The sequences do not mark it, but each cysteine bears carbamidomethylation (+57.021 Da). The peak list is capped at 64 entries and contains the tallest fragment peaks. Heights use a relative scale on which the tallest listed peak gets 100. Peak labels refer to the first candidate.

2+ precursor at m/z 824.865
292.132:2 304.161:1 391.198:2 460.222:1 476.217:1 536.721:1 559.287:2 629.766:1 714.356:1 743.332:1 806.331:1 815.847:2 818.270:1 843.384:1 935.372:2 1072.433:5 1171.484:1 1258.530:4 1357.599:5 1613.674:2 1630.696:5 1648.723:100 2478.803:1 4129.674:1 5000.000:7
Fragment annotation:
304.16  y2 +ER
476.22  y4 +GD
806.33  y7 +TND
935.37  y8 +E
1072.43  y9 +H
536.72  y9(2+)
1171.48  y10 +V
1258.53  y11 +S
629.77  y11(2+)
1357.60  y12 +V
743.33  y13(2+) +Q
292.13  b2 +YQ
391.20  b3 +V
714.36  b6 +SVH
843.38  b7 +E
460.22  b4-H2O
559.29  b5-H2O
815.85  p-H2O(2+)
1648.72  p
Peptide call: YQVSVHETNDGDER - near certain, 99%
Modifications: none
Chemical formula: C67H101N21O28
Monoisotopic mass: 1647.7125 Da
Matched intensity: 89%
Bond coverage: 9 of 13
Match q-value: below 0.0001
Measured neutral mass: 1647.715 Da

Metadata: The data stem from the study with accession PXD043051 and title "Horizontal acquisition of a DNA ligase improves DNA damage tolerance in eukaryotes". Organism: Adineta vaga. Sample details: material: whole animal soluble protein extract. Proteins were digested with trypsin. Tandem mass spectra were obtained on timsTOF Pro.